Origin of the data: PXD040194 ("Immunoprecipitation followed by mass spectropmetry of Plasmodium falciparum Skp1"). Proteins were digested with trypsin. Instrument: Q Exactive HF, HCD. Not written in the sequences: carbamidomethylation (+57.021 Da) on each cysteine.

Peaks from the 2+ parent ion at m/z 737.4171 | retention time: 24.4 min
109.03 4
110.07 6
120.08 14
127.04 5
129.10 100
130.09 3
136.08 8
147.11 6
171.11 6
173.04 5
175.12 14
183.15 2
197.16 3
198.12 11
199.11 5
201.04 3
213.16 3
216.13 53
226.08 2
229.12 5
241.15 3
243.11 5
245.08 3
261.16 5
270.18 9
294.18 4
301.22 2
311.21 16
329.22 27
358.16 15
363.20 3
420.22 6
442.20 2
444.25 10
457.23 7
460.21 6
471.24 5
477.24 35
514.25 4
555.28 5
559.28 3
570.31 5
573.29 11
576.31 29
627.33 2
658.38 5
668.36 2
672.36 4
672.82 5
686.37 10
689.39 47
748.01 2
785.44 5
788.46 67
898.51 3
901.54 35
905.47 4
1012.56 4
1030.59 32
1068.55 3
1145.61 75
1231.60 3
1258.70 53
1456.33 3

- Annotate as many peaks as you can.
  1145.61 y11 | 788.46 y8 | 216.13 b2 | 1258.70 y12 | 689.39 y7 | 477.24 y5 | 901.54 y9 | 1030.59 y10 | 576.31 y6 | 329.22 b3 | 311.21 b3-H2O | 358.16 internal IDE | 175.12 y1 | 198.12 b2-H2O | 573.29 b5 | 444.25 b4 | 686.37 b6 | 270.18 internal LVG | 457.23 internal DEIV | 420.22 y4 | 471.24 internal IDEI | 199.11 b2-NH3 | 229.12 internal ID | 658.38 a6 | 555.28 b5-H2O | 785.44 b7 | 245.08 internal DE | 559.28 y6-NH3 | 213.16 internal IV | 363.20 y3 | 668.36 b6-H2O | 301.22 a3

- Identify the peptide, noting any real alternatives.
  SKIDEIVLVGGSTR (confidence 99%)

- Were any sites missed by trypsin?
  Cleavage was missed after K2, for a total of 1.

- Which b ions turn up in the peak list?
  b2, b3, b4, b5, b6 and b7.

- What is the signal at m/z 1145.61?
  That peak, m/z 1145.61, is y11: the last 11 residues (DEIVLVGGSTR), charge 1+.